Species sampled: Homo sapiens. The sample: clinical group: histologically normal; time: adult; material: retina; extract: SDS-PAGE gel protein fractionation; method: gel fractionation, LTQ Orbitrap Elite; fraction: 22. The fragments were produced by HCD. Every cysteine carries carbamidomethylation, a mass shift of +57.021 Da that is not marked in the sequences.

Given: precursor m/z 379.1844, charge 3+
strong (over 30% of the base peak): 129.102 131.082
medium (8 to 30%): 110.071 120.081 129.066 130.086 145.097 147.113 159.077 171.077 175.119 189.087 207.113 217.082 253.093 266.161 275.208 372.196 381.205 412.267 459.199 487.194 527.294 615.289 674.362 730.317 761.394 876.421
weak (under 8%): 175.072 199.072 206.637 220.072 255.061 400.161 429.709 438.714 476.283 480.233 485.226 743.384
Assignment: SATDSFDHKK - high, 99%
Chemical formula: C48H74N14O18
Theoretical neutral mass: 1134.5306 Da
Precursor mass error: +0.7 ppm
Backbone bonds with an ion: 8 of 9
Source protein: Parvalbumin alpha (PVALB, P20472)
Residues: 20-29
Species: Homo sapiens
Observed mass: 1134.531 Da
Stretches of unproven order: S1-A2
Ion assignments: 110.071: imm H | 120.081: imm F | 129.102: y1-H2O | 130.086: y1-NH3 | 131.082: a2 | 147.113: y1 | 159.077: b2 | 189.087: int TD-CO | 199.072: int TD-H2O | 206.637: y3^2+ | 217.082: int TD | 253.093: int DH | 266.161: int HK | 275.208: y2 | 372.196: y6-H2O^2+ | 381.205: y6^2+ | 400.161: int FDH | 412.267: y3 | 429.709: y7-H2O^2+ | 438.714: y7^2+ | 480.233: y8-H2O^2+ | 487.194: int SFDH | 527.294: y4 | 674.362: y5 | 743.384: y6-H2O | 761.394: y6 | 876.421: y7